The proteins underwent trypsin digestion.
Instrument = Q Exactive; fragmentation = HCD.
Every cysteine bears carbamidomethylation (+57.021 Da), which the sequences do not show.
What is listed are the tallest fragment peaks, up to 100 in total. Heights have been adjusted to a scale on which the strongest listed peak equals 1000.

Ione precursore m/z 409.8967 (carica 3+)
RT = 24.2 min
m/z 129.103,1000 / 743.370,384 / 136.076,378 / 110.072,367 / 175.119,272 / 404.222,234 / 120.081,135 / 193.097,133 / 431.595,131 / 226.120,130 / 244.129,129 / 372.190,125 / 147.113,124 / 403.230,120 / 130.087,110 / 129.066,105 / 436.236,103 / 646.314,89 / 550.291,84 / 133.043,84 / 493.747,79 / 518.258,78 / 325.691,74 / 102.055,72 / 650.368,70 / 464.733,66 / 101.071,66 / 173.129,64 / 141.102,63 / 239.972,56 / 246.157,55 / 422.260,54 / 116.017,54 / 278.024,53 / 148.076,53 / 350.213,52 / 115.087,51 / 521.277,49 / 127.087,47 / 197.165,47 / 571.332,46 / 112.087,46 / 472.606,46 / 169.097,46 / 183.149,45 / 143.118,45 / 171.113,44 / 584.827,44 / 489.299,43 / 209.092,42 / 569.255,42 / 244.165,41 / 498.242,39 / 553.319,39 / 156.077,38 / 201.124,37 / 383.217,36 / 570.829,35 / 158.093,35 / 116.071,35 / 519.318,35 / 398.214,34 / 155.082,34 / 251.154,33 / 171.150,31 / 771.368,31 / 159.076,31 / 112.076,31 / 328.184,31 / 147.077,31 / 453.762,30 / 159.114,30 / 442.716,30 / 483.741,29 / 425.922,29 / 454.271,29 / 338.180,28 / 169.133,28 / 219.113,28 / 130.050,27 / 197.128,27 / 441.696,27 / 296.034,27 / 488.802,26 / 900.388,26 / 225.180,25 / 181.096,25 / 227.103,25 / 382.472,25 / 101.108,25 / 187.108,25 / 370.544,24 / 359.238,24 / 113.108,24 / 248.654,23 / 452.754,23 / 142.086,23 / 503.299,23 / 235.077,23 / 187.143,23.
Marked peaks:
* 101.108 = a1
* 112.087 = Imm-R-NH3
* 158.093 = y1-NH3
* 175.119 = y1
* 226.120 = int PGA
* 372.190 = y7++
* 403.230 = y3
* 404.222 = precursor-NH3+++
* 436.236 = y8++
* 493.747 = y9++
* 518.258 = y4
* 550.291 = y10++
* 569.255 = int PGADLD
* 646.314 = y6
* 743.370 = y7
Ranking: {"KIDKPGADLDR": "very high"}
Elemental formula: C52H90N16O18 | Share of listed intensity explained: 25% | Cleavages seen: 8 of 10 | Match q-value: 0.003 | Measured neutral mass: 1226.668 Da | Cleavage: one end was not made by the enzyme | Residues the ladder does not order: G6-A7, L9-D10